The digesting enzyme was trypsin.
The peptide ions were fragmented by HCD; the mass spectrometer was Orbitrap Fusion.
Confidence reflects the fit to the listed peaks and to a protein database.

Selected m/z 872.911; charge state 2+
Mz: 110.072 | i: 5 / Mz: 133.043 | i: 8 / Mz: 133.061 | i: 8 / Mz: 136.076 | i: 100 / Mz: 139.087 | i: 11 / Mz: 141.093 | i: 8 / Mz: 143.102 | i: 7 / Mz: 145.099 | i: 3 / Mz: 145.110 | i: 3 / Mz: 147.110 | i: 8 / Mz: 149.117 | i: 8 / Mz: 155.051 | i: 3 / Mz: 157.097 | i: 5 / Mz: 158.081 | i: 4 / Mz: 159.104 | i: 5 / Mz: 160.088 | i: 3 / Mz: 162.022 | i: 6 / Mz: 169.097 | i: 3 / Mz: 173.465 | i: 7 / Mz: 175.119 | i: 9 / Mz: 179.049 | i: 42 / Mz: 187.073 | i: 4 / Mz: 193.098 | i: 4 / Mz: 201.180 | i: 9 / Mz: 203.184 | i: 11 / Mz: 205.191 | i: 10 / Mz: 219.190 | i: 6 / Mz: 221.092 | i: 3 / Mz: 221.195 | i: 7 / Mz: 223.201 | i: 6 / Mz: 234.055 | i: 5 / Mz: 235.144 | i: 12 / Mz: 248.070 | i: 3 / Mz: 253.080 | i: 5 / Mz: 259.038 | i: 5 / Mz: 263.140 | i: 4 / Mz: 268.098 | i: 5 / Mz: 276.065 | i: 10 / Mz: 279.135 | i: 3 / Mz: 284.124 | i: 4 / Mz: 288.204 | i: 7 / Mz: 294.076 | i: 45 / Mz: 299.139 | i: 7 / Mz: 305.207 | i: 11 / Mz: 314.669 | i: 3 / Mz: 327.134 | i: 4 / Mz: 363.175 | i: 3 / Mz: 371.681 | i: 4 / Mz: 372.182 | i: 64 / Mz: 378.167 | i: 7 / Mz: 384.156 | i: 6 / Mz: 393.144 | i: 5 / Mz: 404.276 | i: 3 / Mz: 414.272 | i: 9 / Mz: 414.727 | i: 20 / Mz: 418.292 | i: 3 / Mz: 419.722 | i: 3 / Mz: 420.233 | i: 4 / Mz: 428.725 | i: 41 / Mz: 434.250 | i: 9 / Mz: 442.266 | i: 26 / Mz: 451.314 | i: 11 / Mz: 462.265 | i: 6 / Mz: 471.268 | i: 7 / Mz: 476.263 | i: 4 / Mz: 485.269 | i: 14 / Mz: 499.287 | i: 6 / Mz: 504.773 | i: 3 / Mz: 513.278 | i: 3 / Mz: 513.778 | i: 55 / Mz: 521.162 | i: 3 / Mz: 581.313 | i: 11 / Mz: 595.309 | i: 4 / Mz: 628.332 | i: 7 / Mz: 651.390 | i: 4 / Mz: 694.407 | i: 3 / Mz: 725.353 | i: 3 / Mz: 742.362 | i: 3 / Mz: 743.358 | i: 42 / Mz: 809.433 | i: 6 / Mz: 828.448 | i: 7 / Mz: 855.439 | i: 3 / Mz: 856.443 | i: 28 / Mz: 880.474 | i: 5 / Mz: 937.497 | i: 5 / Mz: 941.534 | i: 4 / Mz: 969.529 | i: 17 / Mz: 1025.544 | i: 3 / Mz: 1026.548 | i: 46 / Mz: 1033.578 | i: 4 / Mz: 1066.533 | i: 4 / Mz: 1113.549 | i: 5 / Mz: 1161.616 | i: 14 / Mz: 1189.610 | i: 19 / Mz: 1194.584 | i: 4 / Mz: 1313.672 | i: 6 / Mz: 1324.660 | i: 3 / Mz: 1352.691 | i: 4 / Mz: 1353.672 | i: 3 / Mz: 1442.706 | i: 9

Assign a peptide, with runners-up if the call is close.
(+304.21)-HGEDLLGYYVDC(+57.02)
Confidence: near certain, 99%

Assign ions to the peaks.
136.076 is Y immonium, 513.778 is b7++, 1026.548 is b7, 294.076 is y2, 743.358 is b4, 179.049 is y1, 856.443 is b5, 442.266 is b1, 1189.610 is b8, 969.529 is b6, 485.269 is b6++, 1161.616 is a8, 235.144 is int(YV-CO), 276.065 is y2-H2O, 414.272 is a1, 133.043 is C(cam) immonium, 378.167 is int(YVD), 628.332 is b3, 299.139 is int(YY-CO), 828.448 is a5, 499.287 is b2, 384.156 is int(GYY), 110.072 is H immonium, 393.144 is y3, 941.534 is a6, 263.140 is int(YV), 193.098 is int(GY-CO), 1352.691 is b9, 595.309 is b8++, 187.073 is int(GE), 476.263 is b6-H2O++, 327.134 is int(YY), 221.092 is int(GY), 504.773 is b7-H2O++, 725.353 is b4-H2O

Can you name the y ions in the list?
y1, y2 and y3.

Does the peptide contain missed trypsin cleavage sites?
The peptide contains none.